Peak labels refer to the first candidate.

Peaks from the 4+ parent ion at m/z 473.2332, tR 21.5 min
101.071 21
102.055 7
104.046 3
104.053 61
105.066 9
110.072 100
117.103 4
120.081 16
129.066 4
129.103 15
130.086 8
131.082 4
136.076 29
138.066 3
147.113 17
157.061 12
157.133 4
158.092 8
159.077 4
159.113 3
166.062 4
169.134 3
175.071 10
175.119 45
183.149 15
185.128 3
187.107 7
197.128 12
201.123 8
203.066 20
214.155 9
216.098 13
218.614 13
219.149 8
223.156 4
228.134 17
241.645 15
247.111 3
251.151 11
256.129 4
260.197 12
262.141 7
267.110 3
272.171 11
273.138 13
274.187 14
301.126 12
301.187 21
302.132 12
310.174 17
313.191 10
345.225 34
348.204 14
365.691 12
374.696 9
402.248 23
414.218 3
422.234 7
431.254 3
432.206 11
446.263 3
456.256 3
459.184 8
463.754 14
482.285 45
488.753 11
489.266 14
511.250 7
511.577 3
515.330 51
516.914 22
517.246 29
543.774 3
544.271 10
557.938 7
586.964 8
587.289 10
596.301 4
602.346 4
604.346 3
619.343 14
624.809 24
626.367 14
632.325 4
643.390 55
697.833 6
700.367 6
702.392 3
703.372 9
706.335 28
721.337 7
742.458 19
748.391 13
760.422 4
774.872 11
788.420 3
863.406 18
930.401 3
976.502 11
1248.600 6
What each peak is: 175.119 = y1 +R | 274.187 = y2 +V | 345.225 = y3 +A | 482.285 = y4 +H | 241.645 = y4++ | 619.343 = y5 +H | 310.174 = y5++ | 748.391 = y6 +E | 374.696 = y6++ | 863.406 = y7 +D | 432.206 = y7++ | 976.502 = y8 +I | 488.753 = y8++ | 596.301 = y10++ +SQ | 1248.600 = y11 +G | 624.809 = y11++ | 706.335 = y12++ +Y | 774.872 = y13++ +H | 516.914 = y13+++ | 586.964 = y15+++ +PL | 158.092 = y1-NH3 | 365.691 = y6-H2O++ | 543.774 = y9-H2O++ | 544.271 = y9-NH3++ | 587.289 = y10-H2O++ | 697.833 = y12-NH3++ | 216.098 = SQ internal | 223.156 = LH-CO internal | 251.151 = LH internal | 267.110 = EH internal | 348.204 = PLH internal | 101.071 = Q immonium | 102.055 = E immonium | 104.053 = M immonium | 110.072 = H immonium | 136.076 = Y immonium | 517.246 = y13+++ M+1
ID: MPLHYGSQIDEHHAVR - 50%; else MPLHYGSQLDEHHAVR - 50%

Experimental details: The proteins had been digested by trypsin. The spectra were recorded on Q Exactive.